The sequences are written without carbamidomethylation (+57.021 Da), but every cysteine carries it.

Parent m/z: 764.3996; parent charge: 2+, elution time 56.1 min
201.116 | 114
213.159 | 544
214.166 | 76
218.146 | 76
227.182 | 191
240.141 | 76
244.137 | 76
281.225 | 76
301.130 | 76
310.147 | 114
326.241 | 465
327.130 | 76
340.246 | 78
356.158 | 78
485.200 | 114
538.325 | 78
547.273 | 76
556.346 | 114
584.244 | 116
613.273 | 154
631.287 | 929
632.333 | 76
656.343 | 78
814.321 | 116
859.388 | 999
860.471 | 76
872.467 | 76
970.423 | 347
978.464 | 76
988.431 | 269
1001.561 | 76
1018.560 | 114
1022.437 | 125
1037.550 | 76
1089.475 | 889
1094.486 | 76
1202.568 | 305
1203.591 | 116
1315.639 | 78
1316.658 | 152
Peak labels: y5 (631.29), y7 +PM (859.39), y8 +E (988.43), y9 +T (1089.48), y10 +I (1202.57), y11 +L (1315.64), b2 +VI (213.16), b3 +L (326.24), y5-18 (613.27), y8-18 (970.42)
Shortlist:
- VILITEPMPEEEK (confident)
Mods: none; Chemical formula: C68H114N14O23S; Monoisotopic mass: 1526.7902 Da; Mass error: -3.6 ppm; Share of listed intensity explained: 64%; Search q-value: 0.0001; Stretches of unproven order: V1-I2, P7-M8, P9-K13

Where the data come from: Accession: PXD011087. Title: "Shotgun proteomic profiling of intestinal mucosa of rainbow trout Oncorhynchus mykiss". Organism: Oncorhynchus mykiss. Protease used: trypsin. Measurements were performed with TripleTOF 5600 as the instrument.